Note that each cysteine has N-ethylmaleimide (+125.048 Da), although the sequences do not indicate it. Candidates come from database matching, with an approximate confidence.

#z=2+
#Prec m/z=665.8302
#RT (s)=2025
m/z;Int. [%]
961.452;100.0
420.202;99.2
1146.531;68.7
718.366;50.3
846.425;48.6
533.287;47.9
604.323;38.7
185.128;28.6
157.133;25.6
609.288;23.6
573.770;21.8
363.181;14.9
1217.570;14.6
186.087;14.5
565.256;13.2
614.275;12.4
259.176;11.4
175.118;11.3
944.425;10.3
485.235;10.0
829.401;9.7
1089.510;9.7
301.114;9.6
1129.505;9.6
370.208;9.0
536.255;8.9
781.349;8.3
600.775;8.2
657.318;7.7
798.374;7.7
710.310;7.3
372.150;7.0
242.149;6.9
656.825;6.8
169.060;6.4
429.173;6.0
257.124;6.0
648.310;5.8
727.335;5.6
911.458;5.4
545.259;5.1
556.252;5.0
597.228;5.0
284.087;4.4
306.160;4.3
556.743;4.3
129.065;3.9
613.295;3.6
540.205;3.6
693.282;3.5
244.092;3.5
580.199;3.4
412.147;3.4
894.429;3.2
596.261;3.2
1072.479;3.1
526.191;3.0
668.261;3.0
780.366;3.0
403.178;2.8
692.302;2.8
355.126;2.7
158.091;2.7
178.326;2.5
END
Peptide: LAGQDQNAIGGMR [0.99]
Mods: none
Mass error: -0.1 ppm
Explained intensity: 90%
Cleavages seen: 12 of 12
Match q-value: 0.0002
Protein match: Eukaryotic translation initiation factor 6 (FGENESH: predicted gene_11.336, A0A061B3S8)
Position in protein: 225-237
Neutral mass: 1329.646 Da
Marked peaks: 129.07 int. AG; 157.13 a2; 158.09 y1-NH3; 175.12 y1; 185.13 b2; 186.09 int. GQ; 242.15 b3; 244.09 int. QD; 257.12 int. AGQ; 301.11 int. GQD; 306.16 y2; 363.18 y3; 370.21 b4; 372.15 int. QDQ; 403.18 y4-NH3; 420.20 y4; 429.17 int. GQDQ; 485.24 b5; 533.29 y5; 536.26 y10-H2O++; 545.26 y10++; 565.26 y11-NH3++; 573.77 y11++; 600.78 y12-NH3++; 604.32 y6; 609.29 y12++; 613.30 b6; 656.83 p-H2O++; 657.32 p-NH3++; 710.31 b7-NH3; 718.37 y7; 727.34 b7; 780.37 b8-H2O; 781.35 b8-NH3; 798.37 b8; 829.40 y8-NH3; 846.43 y8; 894.43 b9-NH3; 911.46 b9; 944.43 y9-NH3; 961.45 y9; 1072.48 y10-NH3; 1089.51 y10; 1129.51 y11-NH3; 1146.53 y11; 1217.57 y12

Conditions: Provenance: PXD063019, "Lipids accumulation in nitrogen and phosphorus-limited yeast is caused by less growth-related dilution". The study covers Yarrowia lipolytica and Rhodotorula toruloides. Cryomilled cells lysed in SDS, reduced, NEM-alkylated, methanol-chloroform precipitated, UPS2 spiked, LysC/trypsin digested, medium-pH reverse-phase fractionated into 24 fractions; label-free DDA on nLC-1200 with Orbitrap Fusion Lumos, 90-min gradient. Experimental condition: strain: IFO0880; material: cells; method: label-free data-dependent acquisition, Orbitrap Fusion Lumos. Peptides were generated by digestion with trypsin. The technique used to fragment the peptides was HCD.